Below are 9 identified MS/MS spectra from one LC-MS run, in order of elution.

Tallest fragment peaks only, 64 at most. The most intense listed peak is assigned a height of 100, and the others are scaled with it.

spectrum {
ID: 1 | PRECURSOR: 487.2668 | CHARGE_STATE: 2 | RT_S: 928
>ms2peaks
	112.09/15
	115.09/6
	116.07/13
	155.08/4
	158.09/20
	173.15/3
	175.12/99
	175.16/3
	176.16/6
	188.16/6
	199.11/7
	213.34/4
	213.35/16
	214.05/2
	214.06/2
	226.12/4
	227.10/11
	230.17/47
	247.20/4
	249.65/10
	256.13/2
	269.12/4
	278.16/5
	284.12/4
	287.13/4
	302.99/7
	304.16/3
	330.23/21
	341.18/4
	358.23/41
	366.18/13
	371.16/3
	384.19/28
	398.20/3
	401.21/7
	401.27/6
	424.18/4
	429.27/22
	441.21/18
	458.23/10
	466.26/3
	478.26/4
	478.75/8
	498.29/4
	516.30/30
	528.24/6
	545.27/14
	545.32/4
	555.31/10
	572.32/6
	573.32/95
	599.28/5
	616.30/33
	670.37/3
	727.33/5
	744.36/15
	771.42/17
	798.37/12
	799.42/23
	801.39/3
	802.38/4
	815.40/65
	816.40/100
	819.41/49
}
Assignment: (tmt)-QASGPER, high
Mods: a TMT 6/10/11-plex tag on the N-terminus
Bonds covered: 6 of 6
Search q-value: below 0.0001
Measured neutral mass: 972.519 Da
Explained peaks: 175.12 is y1+ | 304.16 is y2+ | 401.21 is y3+ | 458.23 is y4+ | 545.27 is y5+ | 616.30 is y6+ | 358.23 is b1+ | 429.27 is b2+ | 516.30 is b3+ | 573.32 is b4+ | 670.37 is b5+ | 799.42 is b6+ | 158.09 is y1-NH3+ | 287.13 is y2-NH3+ | 384.19 is y3-NH3+ | 441.21 is y4-NH3+ | 528.24 is y5-NH3+ | 599.28 is y6-NH3+ | 498.29 is b3-H2O+ | 555.31 is b4-H2O+ | 330.23 is a1+ | 401.27 is a2+ | 545.32 is a4+ | 771.42 is a6+ | 478.26 is p-H2O++ | 478.75 is p-NH3++ | 155.08 is int(GP) | 199.11 is int(PE-CO) | 227.10 is int(PE) | 284.12 is int(GPE) | 371.16 is int(SGPE) | 112.09 is immonium R-NH3 | 230.17 is tag ion

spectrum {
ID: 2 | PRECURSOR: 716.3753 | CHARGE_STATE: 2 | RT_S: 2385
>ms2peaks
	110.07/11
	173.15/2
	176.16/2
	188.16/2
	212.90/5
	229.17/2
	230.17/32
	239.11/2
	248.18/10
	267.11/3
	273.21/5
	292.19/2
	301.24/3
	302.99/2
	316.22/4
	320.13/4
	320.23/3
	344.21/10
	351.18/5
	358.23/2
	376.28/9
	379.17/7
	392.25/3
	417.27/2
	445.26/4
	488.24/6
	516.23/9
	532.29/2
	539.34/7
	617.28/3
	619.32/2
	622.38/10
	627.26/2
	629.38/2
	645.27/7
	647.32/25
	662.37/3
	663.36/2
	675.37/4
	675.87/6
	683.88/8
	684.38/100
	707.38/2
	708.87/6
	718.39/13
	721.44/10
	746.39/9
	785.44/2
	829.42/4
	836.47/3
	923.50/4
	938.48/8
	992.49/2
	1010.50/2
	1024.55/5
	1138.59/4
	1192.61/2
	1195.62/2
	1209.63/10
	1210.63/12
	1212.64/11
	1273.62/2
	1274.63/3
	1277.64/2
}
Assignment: (tmt)-NTSDVM(ox)YK(tmt), high
Mods: a TMT 6/10/11-plex tag on the N-terminus, oxidation on M6 and a TMT 6/10/11-plex tag on K8
Bonds covered: 7 of 7
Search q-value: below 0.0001
Measured neutral mass: 1430.736 Da
Explained peaks: 376.28 is y1+ | 539.34 is y2+ | 785.44 is y4+ | 344.21 is b1+ | 445.26 is b2+ | 532.29 is b3+ | 647.32 is b4+ | 746.39 is b5+ | 622.38 is y3-CH4SO+ | 721.44 is y4-CH4SO+ | 836.47 is y5-CH4SO+ | 923.50 is y6-CH4SO+ | 1024.55 is y7-CH4SO+ | 829.42 is b6-CH4SO+ | 992.49 is b7-CH4SO+ | 316.22 is a1+ | 417.27 is a2+ | 619.32 is a4+ | 718.39 is a5+ | 684.38 is p-CH4SO++ | 707.38 is p-H2O++ | 230.17 is tag ion

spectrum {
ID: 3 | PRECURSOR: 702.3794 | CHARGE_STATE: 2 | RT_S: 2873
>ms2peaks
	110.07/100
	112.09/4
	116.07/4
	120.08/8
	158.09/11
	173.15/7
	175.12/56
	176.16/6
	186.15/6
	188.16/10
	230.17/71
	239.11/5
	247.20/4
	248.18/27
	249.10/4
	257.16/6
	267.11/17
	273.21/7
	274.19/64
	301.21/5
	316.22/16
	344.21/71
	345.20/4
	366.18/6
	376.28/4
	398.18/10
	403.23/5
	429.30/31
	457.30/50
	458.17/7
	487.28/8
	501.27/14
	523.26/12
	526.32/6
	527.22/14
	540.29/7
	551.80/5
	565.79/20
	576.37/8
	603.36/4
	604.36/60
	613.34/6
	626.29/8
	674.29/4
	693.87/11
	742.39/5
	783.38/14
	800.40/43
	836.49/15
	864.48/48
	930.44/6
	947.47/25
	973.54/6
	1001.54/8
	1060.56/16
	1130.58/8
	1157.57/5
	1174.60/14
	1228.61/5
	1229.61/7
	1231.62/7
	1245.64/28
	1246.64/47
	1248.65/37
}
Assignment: (tmt)-NIFPYHEVR, high
Mods: a TMT 6/10/11-plex tag on the N-terminus
Bonds covered: 7 of 8
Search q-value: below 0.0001
Measured neutral mass: 1402.744 Da
Explained peaks: 175.12 is y1+ | 274.19 is y2+ | 403.23 is y3+ | 540.29 is y4+ | 800.40 is y6+ | 947.47 is y7+ | 1060.56 is y8+ | 344.21 is b1+ | 457.30 is b2+ | 604.36 is b3+ | 864.48 is b5+ | 1001.54 is b6+ | 501.27 is b6++ | 1130.58 is b7+ | 565.79 is b7++ | 158.09 is y1-NH3+ | 257.16 is y2-NH3+ | 523.26 is y4-NH3+ | 783.38 is y6-NH3+ | 930.44 is y7-NH3+ | 316.22 is a1+ | 429.30 is a2+ | 576.37 is a3+ | 836.49 is a5+ | 973.54 is a6+ | 693.87 is p-NH3++ | 239.11 is int(HE-CO) | 249.10 is int(HE-H2O) | 267.11 is int(HE) | 366.18 is int(HEV) | 398.18 is int(PYH) | 527.22 is int(PYHE) | 626.29 is int(PYHEV) | 110.07 is immonium H | 112.09 is immonium R-NH3 | 120.08 is immonium F | 230.17 is tag ion

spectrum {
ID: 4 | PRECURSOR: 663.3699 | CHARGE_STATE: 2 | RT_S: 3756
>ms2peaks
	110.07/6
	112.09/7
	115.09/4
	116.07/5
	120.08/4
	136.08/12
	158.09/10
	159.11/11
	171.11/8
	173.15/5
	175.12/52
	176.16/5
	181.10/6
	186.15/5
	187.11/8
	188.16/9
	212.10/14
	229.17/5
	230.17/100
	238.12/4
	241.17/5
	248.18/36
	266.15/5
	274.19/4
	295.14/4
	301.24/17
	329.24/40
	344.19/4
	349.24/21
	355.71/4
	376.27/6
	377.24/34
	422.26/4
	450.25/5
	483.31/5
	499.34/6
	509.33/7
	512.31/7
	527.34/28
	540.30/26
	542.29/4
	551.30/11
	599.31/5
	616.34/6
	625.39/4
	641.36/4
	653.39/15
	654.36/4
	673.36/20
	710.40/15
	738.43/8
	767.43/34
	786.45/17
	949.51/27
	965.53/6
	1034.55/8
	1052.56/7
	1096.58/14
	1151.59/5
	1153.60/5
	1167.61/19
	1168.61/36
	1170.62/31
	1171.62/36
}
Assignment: (tmt)-FYLGGPTSVR, high
Mods: a TMT 6/10/11-plex tag on the N-terminus
Bonds covered: 8 of 9
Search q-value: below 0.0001
Measured neutral mass: 1324.725 Da
Explained peaks: 175.12 is y1+ | 274.19 is y2+ | 616.34 is y6+ | 673.36 is y7+ | 786.45 is y8+ | 949.51 is y9+ | 377.24 is b1+ | 540.30 is b2+ | 653.39 is b3+ | 710.40 is b4+ | 767.43 is b5+ | 965.53 is b7+ | 1052.56 is b8+ | 158.09 is y1-NH3+ | 344.19 is y3-NH3+ | 542.29 is y5-NH3+ | 599.31 is y6-NH3+ | 1034.55 is b8-H2O+ | 349.24 is a1+ | 512.31 is a2+ | 625.39 is a3+ | 212.10 is int(GGP) | 112.09 is immonium R-NH3 | 120.08 is immonium F | 136.08 is immonium Y | 230.17 is tag ion

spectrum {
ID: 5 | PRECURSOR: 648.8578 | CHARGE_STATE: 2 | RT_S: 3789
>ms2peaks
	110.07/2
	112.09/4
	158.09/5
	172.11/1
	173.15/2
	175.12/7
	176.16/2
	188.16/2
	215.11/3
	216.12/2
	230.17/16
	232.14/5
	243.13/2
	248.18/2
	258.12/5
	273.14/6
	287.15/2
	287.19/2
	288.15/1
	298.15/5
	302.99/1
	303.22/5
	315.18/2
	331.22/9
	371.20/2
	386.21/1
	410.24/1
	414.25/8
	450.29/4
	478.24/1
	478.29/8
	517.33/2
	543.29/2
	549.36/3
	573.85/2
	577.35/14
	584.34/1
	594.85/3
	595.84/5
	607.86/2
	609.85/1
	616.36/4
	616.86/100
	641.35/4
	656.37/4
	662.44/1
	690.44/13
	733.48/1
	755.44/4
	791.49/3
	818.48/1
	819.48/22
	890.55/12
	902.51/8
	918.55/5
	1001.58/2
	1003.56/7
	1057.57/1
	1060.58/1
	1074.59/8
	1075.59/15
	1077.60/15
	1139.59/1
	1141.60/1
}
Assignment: (tmt)-TFVLEVM(ox)GR, high
Mods: a TMT 6/10/11-plex tag on the N-terminus and oxidation on M7
Bonds covered: 8 of 8
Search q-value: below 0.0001
Measured neutral mass: 1295.701 Da
Explained peaks: 175.12 is y1+ | 232.14 is y2+ | 478.24 is y4+ | 331.22 is b1+ | 478.29 is b2+ | 577.35 is b3+ | 690.44 is b4+ | 819.48 is b5+ | 918.55 is b6+ | 158.09 is y1-NH3+ | 215.11 is y2-NH3+ | 315.18 is y3-CH4SO+ | 414.25 is y4-CH4SO+ | 543.29 is y5-CH4SO+ | 656.37 is y6-CH4SO+ | 755.44 is y7-CH4SO+ | 902.51 is y8-CH4SO+ | 1001.58 is b7-CH4SO+ | 303.22 is a1+ | 450.29 is a2+ | 549.36 is a3+ | 662.44 is a4+ | 791.49 is a5+ | 890.55 is a6+ | 616.86 is p-CH4SO++ | 112.09 is immonium R-NH3 | 230.17 is tag ion

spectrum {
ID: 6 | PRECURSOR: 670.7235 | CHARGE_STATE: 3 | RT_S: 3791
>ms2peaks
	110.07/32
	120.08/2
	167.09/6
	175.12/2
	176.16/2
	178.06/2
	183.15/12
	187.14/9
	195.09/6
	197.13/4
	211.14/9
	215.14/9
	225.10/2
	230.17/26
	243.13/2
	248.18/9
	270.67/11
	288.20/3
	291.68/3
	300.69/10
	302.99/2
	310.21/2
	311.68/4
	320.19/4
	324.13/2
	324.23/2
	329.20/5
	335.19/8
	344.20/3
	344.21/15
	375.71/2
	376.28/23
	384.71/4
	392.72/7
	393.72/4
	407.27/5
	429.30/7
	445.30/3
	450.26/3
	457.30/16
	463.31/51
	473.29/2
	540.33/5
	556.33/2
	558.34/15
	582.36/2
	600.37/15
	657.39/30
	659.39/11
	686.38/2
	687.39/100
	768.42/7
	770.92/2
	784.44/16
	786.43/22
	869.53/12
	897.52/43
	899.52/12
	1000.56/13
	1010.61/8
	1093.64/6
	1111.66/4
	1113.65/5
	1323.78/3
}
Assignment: (tmt)-NITEPIITLEGHSK(tmt), high
Mods: a TMT 6/10/11-plex tag on the N-terminus and a TMT 6/10/11-plex tag on K14
Bonds covered: 13 of 13
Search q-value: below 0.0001
Measured neutral mass: 2009.149 Da
Explained peaks: 376.28 is y1+ | 463.31 is y2+ | 600.37 is y3+ | 300.69 is y3++ | 657.39 is y4+ | 329.20 is y4++ | 786.43 is y5+ | 393.72 is y5++ | 899.52 is y6+ | 450.26 is y6++ | 1000.56 is y7+ | 1113.65 is y8+ | 1323.78 is y10+ | 344.21 is b1+ | 457.30 is b2+ | 558.34 is b3+ | 687.39 is b4+ | 784.44 is b5+ | 897.52 is b6+ | 1010.61 is b7+ | 1111.66 is b8+ | 445.30 is y2-H2O+ | 582.36 is y3-H2O+ | 291.68 is y3-H2O++ | 320.19 is y4-H2O++ | 768.42 is y5-H2O+ | 384.71 is y5-H2O++ | 540.33 is b3-H2O+ | 1093.64 is b8-H2O+ | 429.30 is a2+ | 659.39 is a4+ | 869.53 is a6+ | 167.09 is int(GH-CO) | 183.15 is int(PI-CO) | 187.14 is int(IT-CO) | 195.09 is int(GH) | 197.13 is int(IT-H2O) | 211.14 is int(PI) | 215.14 is int(IT) | 225.10 is int(HS) | 243.13 is int(LE) | 324.13 is int(EGH) | 324.23 is int(PII) | 110.07 is immonium H | 230.17 is tag ion

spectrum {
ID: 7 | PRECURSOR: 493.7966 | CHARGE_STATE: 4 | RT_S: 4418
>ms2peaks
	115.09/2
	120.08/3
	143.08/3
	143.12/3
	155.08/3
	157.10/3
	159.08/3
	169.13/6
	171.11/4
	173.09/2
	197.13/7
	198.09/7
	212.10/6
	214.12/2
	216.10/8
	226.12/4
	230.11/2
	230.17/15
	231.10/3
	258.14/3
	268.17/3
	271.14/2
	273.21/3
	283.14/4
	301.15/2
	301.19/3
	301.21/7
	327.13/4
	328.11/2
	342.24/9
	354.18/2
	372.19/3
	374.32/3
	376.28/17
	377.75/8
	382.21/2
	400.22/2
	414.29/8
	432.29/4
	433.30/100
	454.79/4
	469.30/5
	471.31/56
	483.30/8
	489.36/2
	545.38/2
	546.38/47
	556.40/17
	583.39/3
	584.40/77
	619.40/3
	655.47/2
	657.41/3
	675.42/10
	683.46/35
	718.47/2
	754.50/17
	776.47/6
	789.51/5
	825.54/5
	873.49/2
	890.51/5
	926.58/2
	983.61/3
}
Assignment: (tmt)-ALGIVAATGVNTEIGK(tmt), high
Mods: a TMT 6/10/11-plex tag on the N-terminus and a TMT 6/10/11-plex tag on K16
Bonds covered: 15 of 15
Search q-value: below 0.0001
Measured neutral mass: 1971.157 Da
Explained peaks: 376.28 is y1+ | 433.30 is y2+ | 546.38 is y3+ | 675.42 is y4+ | 776.47 is y5+ | 890.51 is y6+ | 301.21 is b1+ | 414.29 is b2+ | 471.31 is b3+ | 584.40 is b4+ | 683.46 is b5+ | 754.50 is b6+ | 825.54 is b7+ | 926.58 is b8+ | 983.61 is b9+ | 657.41 is y4-H2O+ | 873.49 is y6-NH3+ | 273.21 is a1+ | 556.40 is a4+ | 655.47 is a5+ | 115.09 is int(AA-CO) | 143.08 is int(AA) | 143.12 is int(LG-CO) | 155.08 is int(AT-H2O) | 157.10 is int(GV) | 159.08 is int(TG) | 171.11 is int(LG) | 173.09 is int(AT) | 198.09 is int(NT-H2O) | 212.10 is int(ATG-H2O) | 214.12 is int(VN) | 216.10 is int(NT) | 230.11 is int(ATG) | 231.10 is int(TE) | 258.14 is int(TGV) | 271.14 is int(GVN) | 301.15 is int(AATG) | 372.19 is int(TGVN) | 230.17 is tag ion

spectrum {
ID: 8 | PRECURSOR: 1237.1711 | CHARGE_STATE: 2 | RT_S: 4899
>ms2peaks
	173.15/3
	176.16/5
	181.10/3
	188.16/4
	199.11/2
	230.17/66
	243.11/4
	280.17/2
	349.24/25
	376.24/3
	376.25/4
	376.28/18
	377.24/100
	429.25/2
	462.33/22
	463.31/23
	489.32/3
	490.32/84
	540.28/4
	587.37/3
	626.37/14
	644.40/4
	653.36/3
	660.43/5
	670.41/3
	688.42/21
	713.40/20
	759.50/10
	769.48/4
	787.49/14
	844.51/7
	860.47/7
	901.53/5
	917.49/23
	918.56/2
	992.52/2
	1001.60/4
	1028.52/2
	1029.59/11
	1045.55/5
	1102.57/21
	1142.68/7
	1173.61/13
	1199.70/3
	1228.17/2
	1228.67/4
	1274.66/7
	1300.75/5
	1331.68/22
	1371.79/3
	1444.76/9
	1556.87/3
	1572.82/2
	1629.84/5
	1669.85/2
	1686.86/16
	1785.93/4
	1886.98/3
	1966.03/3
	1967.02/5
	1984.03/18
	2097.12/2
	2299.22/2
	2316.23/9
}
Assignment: (tmt)-FLPTVGGQLGTAGQGFSYSK(tmt), high
Mods: a TMT 6/10/11-plex tag on the N-terminus and a TMT 6/10/11-plex tag on K20
Bonds covered: 19 of 19
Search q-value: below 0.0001
Measured neutral mass: 2472.328 Da
Explained peaks: 376.28 is y1+ | 463.31 is y2+ | 626.37 is y3+ | 713.40 is y4+ | 860.47 is y5+ | 917.49 is y6+ | 1045.55 is y7+ | 1102.57 is y8+ | 1173.61 is y9+ | 1274.66 is y10+ | 1331.68 is y11+ | 1444.76 is y12+ | 1572.82 is y13+ | 1629.84 is y14+ | 1686.86 is y15+ | 1785.93 is y16+ | 1886.98 is y17+ | 1984.03 is y18+ | 992.52 is y18++ | 2097.12 is y19+ | 377.24 is b1+ | 490.32 is b2+ | 587.37 is b3+ | 688.42 is b4+ | 787.49 is b5+ | 844.51 is b6+ | 901.53 is b7+ | 1029.59 is b8+ | 1142.68 is b9+ | 1199.70 is b10+ | 1300.75 is b11+ | 1371.79 is b12+ | 1556.87 is b14+ | 1028.52 is y7-NH3+ | 1966.03 is y18-H2O+ | 1967.02 is y18-NH3+ | 670.41 is b4-H2O+ | 769.48 is b5-H2O+ | 349.24 is a1+ | 462.33 is a2+ | 660.43 is a4+ | 759.50 is a5+ | 1001.60 is a8+ | 1228.17 is p-H2O++ | 1228.67 is p-NH3++ | 181.10 is int(PT-H2O) | 199.11 is int(PT) | 243.11 is int(GGQ) | 540.28 is int(PTVGGQ) | 230.17 is tag ion

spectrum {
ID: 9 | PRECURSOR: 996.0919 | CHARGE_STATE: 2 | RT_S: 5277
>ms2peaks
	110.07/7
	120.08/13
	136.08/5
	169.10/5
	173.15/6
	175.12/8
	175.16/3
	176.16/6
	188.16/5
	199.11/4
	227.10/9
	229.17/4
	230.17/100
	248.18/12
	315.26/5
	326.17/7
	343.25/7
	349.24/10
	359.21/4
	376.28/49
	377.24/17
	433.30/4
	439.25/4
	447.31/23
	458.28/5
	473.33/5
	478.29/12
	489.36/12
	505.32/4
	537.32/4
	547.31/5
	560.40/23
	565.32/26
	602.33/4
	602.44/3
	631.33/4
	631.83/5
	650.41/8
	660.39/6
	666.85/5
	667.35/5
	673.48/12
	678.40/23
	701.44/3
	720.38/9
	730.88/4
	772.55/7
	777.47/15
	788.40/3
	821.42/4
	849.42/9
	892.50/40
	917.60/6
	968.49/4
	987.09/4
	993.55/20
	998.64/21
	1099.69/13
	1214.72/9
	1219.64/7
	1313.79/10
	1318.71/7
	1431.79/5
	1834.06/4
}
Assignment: (tmt)-FTSIVDTPEVILAK(tmt), high
Mods: a TMT 6/10/11-plex tag on the N-terminus and a TMT 6/10/11-plex tag on K14
Bonds covered: 12 of 13
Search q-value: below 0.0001
Measured neutral mass: 1990.169 Da
Explained peaks: 376.28 is y1+ | 447.31 is y2+ | 560.40 is y3+ | 673.48 is y4+ | 772.55 is y5+ | 998.64 is y7+ | 1099.69 is y8+ | 1214.72 is y9+ | 1313.79 is y10+ | 377.24 is b1+ | 478.29 is b2+ | 565.32 is b3+ | 678.40 is b4+ | 777.47 is b5+ | 892.50 is b6+ | 993.55 is b7+ | 1219.64 is b9+ | 1318.71 is b10+ | 1431.79 is b11+ | 547.31 is b3-H2O+ | 660.39 is b4-H2O+ | 349.24 is a1+ | 537.32 is a3+ | 650.41 is a4+ | 987.09 is p-H2O++ | 199.11 is int(TP) | 227.10 is int(PE) | 326.17 is int(PEV) | 439.25 is int(PEVI) | 120.08 is immonium F | 230.17 is tag ion

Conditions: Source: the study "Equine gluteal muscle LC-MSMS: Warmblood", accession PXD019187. Sample species: Equus caballus. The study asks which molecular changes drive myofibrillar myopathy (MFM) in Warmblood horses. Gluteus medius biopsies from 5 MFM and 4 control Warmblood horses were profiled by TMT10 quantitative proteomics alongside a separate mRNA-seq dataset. Experimental condition: strain: Warmblood; material: gluteus medius muscle; mixed groups: myofibrillar myopathy and control horses in one TMT10 set; extract: RIPA buffer protein extract, tryptic peptides. The proteins had been digested by trypsin. Which instrument? Q Exactive HF.